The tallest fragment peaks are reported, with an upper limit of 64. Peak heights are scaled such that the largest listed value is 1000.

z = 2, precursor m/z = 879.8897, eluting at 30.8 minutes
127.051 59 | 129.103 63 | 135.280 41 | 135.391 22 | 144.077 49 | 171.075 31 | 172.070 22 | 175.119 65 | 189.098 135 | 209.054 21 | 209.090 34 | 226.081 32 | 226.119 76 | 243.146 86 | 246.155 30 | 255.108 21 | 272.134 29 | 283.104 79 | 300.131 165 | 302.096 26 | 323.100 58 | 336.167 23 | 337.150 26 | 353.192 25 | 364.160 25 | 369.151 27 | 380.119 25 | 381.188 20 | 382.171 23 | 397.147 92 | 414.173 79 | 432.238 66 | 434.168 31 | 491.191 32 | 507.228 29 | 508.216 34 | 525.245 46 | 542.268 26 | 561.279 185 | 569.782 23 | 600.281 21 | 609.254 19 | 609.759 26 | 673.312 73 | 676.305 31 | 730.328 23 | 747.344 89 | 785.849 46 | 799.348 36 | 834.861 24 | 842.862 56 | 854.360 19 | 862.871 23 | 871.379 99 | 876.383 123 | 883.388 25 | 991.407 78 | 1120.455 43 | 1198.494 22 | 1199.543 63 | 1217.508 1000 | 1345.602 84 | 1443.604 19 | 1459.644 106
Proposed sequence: (cam)-NQNKPEDEADEWAR (fair, 80%)
Measured neutral mass: 1757.765 Da
What each peak is: 175.119 -> y1, 246.155 -> y2, 432.238 -> y3, 561.279 -> y4, 676.305 -> y5, 747.344 -> y6, 876.383 -> y7, 991.407 -> y8, 1120.455 -> y9, 1217.508 -> y10, 609.254 -> y10^2, 1345.602 -> y11, 673.312 -> y11^2, 1459.644 -> y12, 730.328 -> y12^2, 172.070 -> b1, 300.131 -> b2, 414.173 -> b3, 542.268 -> b4, 883.388 -> b7, 1198.494 -> b10, 785.849 -> y13-17^2, 283.104 -> b2-17, 397.147 -> b3-17, 525.245 -> b4-17, 144.077 -> a1, 272.134 -> a2, 871.379 -> precursor-17^2, 243.146 -> internal-NK, 609.759 -> y10^2+i

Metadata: Organism(s): Sus scrofa domesticus. Sample details: material: decellularized heart extracellular matrix hydrogel. The sample was digested using trypsin. Fragmentation by HCD; spectra measured on Q Exactive HF.